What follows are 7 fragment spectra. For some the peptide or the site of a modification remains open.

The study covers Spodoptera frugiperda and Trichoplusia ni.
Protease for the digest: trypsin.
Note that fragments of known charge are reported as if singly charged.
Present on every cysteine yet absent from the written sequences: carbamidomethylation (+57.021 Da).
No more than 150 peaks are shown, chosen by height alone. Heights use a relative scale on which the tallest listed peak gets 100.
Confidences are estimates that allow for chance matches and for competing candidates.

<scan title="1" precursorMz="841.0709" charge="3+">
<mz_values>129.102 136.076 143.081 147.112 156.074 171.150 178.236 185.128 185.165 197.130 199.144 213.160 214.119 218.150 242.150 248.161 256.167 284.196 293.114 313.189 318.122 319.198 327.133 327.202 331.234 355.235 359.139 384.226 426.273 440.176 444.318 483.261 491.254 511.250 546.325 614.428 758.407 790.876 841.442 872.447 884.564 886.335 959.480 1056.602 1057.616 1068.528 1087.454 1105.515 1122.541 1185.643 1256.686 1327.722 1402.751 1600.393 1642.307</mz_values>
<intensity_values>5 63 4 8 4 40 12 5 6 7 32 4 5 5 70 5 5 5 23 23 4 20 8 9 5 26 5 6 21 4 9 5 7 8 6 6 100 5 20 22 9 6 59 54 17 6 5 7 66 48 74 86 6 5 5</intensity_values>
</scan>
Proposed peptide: VVYEFETSETTLYSNPDNIATK (0.90)
Elemental formula: C112H169N25O41
Theoretical neutral mass: 2520.1908 Da
Precursor mass error: +0.0 ppm
Intensity explained: 45%
Neutral mass: 2520.191 Da
Order taken from the database: Y3-E4, F5-L12, P16-D17, N18-I19
Peak assignments: 129.102: y1-H2O, 136.076: immonium Y, 147.112: y1, 171.150: a2, 185.128: internal IA, 199.144: b2, 248.161: y2, 293.114: internal YE, 319.198: y3, 327.133: internal NPD, 491.254: b4, 511.250: internal PDNIA, 546.325: y5, 758.407: y7, 872.447: y8, 959.480: y9, 1105.515: y10-NH3, 1122.541: y10

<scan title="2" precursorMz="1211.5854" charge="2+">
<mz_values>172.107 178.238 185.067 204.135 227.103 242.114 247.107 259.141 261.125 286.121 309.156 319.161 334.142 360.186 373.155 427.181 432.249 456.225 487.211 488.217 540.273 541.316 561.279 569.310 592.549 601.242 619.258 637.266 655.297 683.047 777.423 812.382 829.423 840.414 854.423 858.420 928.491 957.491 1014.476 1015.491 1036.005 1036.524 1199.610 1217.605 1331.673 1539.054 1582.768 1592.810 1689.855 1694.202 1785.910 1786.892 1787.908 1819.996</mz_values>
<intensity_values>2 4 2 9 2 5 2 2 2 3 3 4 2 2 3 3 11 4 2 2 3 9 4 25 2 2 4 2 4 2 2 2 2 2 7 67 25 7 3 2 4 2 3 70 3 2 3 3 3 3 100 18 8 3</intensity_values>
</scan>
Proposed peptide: YTSPGMPPNFLPYVPEAELDGK (0.90)
Elemental formula: C112H164N24O34S
Theoretical neutral mass: 2421.1562 Da
Precursor mass error: -0.0 ppm
Intensity explained: 72%
Neutral mass: 2421.156 Da
Order taken from the database: Y1-S3, P4-M6, P7-L11, P12-Y13, P15-E18, G21-K22
Peak assignments: 204.135: y2, 227.103: internal PE, 242.114: internal SPG, 247.107: b2-H2O, 261.125: internal PY, 286.121: internal PGM, 309.156: internal PPN, 319.161: y3, 334.142: b3-H2O, 373.155: internal SPGM, 427.181: internal PEAE, 432.249: y4, 456.225: internal PPNF, 488.217: b5-H2O, 569.310: internal PPNFL, 619.258: b6-H2O, 637.266: b6, 655.297: internal PEAELD, 840.414: y8-H2O, 858.420: y8, 957.491: y9, 1036.005: y19 2+, 1217.605: y11, 1785.910: y16

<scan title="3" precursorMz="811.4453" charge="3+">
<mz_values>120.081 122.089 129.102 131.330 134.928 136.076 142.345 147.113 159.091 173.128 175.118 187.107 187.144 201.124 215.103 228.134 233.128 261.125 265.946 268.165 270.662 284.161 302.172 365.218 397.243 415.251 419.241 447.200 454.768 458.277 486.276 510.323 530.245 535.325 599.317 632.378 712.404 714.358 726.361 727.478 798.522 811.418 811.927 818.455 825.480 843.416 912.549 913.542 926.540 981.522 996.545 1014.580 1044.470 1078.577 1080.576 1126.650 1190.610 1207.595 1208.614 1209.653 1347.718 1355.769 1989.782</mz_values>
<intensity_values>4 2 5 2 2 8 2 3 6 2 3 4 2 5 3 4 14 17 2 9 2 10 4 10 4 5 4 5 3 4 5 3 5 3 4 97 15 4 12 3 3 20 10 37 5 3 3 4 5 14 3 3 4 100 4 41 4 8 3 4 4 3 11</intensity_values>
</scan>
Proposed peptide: ISTILKAANVDVEPYWPGLFAK (0.99)
Elemental formula: C116H178N26O31
Theoretical neutral mass: 2431.3151 Da
Precursor mass error: -0.4 ppm
Intensity explained: 72%
Neutral mass: 2431.314 Da
Order taken from the database: I1-S2, L5-A7, V10-D11, V12-E13, G18-L19, F20-A21
Peak assignments: 120.081: immonium F, 129.102: y1-H2O, 136.076: immonium Y, 147.113: y1, 159.091: immonium W, 173.128: a2, 187.107: internal VD-CO, 201.124: b2, 215.103: internal VD, 233.128: internal PY-CO, 261.125: internal PY, 268.165: y5 2+, 284.161: b3-H2O, 302.172: b3, 365.218: y3, 397.243: b4-H2O, 415.251: b4, 447.200: internal PYW, 510.323: b5-H2O, 535.325: y5, 632.378: y6, 714.358: internal PYWPGL, 727.478: b7, 798.522: b8, 818.455: y7, 912.549: b9, 981.522: y8, 1078.577: y9, 1126.650: b11, 1190.610: y10-NH3

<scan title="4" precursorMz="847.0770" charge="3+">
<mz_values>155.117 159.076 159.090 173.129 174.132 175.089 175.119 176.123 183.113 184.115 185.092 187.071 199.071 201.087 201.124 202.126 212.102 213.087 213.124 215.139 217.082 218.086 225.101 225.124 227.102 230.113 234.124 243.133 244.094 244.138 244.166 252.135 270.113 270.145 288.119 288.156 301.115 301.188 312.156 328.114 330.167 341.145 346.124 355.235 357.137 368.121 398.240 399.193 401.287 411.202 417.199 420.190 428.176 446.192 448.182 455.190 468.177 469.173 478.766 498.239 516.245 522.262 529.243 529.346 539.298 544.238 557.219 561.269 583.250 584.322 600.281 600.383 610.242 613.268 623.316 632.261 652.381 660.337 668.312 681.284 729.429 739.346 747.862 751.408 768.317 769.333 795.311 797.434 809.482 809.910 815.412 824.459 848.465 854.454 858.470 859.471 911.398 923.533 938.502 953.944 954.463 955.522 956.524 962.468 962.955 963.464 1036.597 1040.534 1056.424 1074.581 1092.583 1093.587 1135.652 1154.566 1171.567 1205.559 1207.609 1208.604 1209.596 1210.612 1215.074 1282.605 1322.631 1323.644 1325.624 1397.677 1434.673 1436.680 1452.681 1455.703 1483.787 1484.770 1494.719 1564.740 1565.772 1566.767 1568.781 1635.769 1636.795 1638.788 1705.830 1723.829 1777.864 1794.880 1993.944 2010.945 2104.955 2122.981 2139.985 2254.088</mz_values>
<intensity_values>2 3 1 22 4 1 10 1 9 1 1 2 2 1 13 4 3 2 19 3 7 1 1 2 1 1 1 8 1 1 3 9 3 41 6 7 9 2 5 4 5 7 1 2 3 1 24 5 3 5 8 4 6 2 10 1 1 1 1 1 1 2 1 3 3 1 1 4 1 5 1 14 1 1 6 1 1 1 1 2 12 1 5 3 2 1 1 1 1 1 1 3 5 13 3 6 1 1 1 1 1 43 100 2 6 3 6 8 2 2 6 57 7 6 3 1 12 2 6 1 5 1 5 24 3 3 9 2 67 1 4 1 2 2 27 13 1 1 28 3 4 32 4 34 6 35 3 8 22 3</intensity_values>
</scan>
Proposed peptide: ISSLESEASAIEDDHPEEAQLIR (0.98)
Elemental formula: C106H171N29O43
Theoretical neutral mass: 2538.2086 Da
Precursor mass error: +0.2 ppm
Intensity explained: 24%
Neutral mass: 2538.209 Da
Order taken from the database: I1-S2, L4-E12
Peak assignments: 173.129: a2, 174.132: a2 isotope, 175.119: y1, 176.123: y1 isotope, 183.113: b2-H2O, 184.115: b2-H2O isotope, 201.124: b2, 202.126: b2 isotope, 212.102: internal ASA-H2O, 230.113: internal ASA, 270.145: b3-H2O, 288.119: internal SEA, 288.156: b3, 312.156: internal SLE-H2O, 328.114: internal ESE-H2O, 330.167: internal SLE, 346.124: internal ESE, 355.235: internal QLI, 368.121: internal DDH, 401.287: y3, 417.199: internal SSLE, 529.346: y4, 600.383: y5, 729.429: y6, 858.470: y7, 938.502: y8-NH3, 955.522: y8, 1092.583: y9, 1207.609: y10, 1208.604: y10 isotope, 1322.631: y11

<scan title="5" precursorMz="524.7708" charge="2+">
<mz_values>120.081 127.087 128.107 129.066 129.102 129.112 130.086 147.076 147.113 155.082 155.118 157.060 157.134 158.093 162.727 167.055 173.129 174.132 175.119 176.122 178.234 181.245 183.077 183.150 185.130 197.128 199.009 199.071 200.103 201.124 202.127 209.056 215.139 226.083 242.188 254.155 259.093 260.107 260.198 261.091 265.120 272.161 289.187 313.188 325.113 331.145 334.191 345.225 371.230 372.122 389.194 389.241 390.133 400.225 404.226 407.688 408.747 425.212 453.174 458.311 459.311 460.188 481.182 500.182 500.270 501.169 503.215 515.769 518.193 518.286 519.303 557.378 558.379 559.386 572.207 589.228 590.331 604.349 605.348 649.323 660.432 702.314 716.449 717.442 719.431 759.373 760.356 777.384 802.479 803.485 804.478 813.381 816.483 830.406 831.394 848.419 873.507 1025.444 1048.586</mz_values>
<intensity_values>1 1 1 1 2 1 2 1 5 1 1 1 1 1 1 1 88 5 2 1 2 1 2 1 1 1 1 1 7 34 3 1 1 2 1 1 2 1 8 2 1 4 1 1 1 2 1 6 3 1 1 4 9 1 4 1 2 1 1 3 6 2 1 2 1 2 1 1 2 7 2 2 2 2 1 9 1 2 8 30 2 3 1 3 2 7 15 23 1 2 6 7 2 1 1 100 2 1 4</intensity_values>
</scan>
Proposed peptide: SLAQMEEIK (0.99)
Elemental formula: C44H77N11O16S
Theoretical neutral mass: 1047.5270 Da
Precursor mass error: +0.0 ppm
Intensity explained: 77%
Neutral mass: 1047.527 Da
Order taken from the database: S1-L2
Peak assignments: 129.102: y1-H2O, 130.086: y1-NH3, 147.113: y1, 157.134: internal LA-CO, 173.129: a2, 174.132: a2 isotope, 185.130: internal LA, 200.103: internal AQ, 201.124: b2, 202.127: b2 isotope, 242.188: y2-H2O, 259.093: internal EE, 260.107: internal QM, 260.198: y2, 261.091: internal ME, 272.161: b3, 313.188: internal LAQ, 331.145: internal AQM, 371.230: y3-H2O, 372.122: internal MEE-H2O, 389.194: y6 2+, 389.241: y3, 390.133: internal MEE, 460.188: internal AQME, 500.270: y4-H2O, 503.215: internal MEEI, 515.769: p-H2O 2+, 518.193: internal QMEE, 518.286: y4, 649.323: y5, 759.373: y6-H2O, 760.356: y6-NH3, 777.384: y6, 830.406: y7-H2O, 831.394: y7-NH3, 848.419: y7

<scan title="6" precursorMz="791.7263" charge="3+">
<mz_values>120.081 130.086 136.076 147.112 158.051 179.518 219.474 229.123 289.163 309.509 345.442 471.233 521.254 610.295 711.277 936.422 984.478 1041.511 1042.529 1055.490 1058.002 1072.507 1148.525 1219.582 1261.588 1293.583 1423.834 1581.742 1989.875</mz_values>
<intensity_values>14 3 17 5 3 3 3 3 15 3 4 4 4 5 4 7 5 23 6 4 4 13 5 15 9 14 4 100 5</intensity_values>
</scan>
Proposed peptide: YGGAEIHSVSAFLGGCVAHEAIK (0.60)
Neutral mass: 2372.157 Da
Peak assignments: 120.081: immonium F, 130.086: y1-NH3, 136.076: immonium Y, 147.112: y1, 521.254: y10 2+, 610.295: b12 2+, 984.478: y9, 1041.511: y10, 1072.507: b11, 1219.582: b12

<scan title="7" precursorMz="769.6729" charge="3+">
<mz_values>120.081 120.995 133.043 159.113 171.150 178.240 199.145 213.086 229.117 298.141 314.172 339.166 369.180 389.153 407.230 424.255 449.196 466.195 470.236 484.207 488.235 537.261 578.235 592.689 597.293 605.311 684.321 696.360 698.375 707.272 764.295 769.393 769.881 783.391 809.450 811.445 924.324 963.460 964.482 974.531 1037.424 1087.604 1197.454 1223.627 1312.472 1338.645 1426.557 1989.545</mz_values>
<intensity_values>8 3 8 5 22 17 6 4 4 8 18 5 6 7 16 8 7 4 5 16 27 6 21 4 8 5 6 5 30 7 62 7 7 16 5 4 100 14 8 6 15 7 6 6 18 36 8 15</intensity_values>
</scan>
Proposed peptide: VSPDGVDIVLDCLCGEECNR (0.90)
Elemental formula: C92H151N27O36S3
Theoretical neutral mass: 2305.9977 Da
Precursor mass error: -0.4 ppm
Intensity explained: 47%
Neutral mass: 2305.997 Da
Order taken from the database: V1-I8, V9-L10, C18-R20
Peak assignments: 133.043: immonium C(cam), 159.113: a2, 213.086: internal PD, 229.117: internal DI, 369.180: internal PDGV, 449.196: y3, 484.207: internal PDGVD, 537.261: b6-H2O, 578.235: y4, 707.272: y5, 764.295: y6, 783.391: b8, 924.324: y7, 1037.424: y8, 1197.454: y9, 1312.472: y10